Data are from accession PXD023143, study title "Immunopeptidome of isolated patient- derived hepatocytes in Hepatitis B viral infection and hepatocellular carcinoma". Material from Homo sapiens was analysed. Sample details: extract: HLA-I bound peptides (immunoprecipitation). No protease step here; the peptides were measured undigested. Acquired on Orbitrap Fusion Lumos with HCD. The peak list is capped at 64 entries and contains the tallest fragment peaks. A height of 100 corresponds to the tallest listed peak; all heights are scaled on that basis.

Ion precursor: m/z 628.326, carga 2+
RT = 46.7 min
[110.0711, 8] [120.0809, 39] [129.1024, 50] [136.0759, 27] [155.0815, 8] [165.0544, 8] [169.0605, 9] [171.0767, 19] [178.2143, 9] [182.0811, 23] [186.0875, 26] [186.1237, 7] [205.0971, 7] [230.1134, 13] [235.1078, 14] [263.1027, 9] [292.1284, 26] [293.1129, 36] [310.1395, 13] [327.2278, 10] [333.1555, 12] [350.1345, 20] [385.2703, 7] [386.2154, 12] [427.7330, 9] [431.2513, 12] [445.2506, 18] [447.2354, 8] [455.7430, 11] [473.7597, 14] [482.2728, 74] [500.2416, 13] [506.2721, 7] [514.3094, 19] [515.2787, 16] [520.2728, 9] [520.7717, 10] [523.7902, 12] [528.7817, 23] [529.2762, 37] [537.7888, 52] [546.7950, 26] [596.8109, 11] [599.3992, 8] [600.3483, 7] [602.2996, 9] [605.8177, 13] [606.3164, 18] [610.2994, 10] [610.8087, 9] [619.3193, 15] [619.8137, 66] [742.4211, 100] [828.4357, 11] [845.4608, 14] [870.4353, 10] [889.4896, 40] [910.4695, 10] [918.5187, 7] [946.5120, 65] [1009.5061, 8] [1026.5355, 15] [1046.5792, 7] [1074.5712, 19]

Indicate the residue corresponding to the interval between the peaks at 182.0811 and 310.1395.
The gap equals 128.0584 and corresponds to glutamine (Q), which has a residue mass of 128.0586.

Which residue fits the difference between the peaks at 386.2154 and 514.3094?
Measured gap 128.0940 versus residue mass 128.0950: a match to lysine (K).

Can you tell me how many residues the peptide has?
It has 10 residues.

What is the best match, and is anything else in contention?
1. TQRKLDFGQY 99%

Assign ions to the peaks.
120.08: Imm-F, 136.08: Imm-Y, 182.08: y_1+, 186.09: int. GQ, 205.10: int. FG, 230.11: b_2+, 235.11: int. DF-CO, 263.10: int. DF, 292.13: y_2-H2O+, 293.11: y_2-NH3+, 310.14: y_2+, 333.16: int. FGQ, 350.13: y_3-NH3+, 386.22: b_3+, 445.25: b_7++, 473.76: b_8++, 514.31: b_4+, 528.78: b_9-H2O++, 529.28: b_9-NH3++, 537.79: b_9++, 619.32: parent-H2O++, 619.81: parent-NH3++, 742.42: b_6+, 870.44: y_7+, 889.49: b_7+, 918.52: a_8+, 946.51: b_8+, 1009.51: y_8-NH3+, 1026.54: y_8+, 1046.58: a_9+, 1074.57: b_9+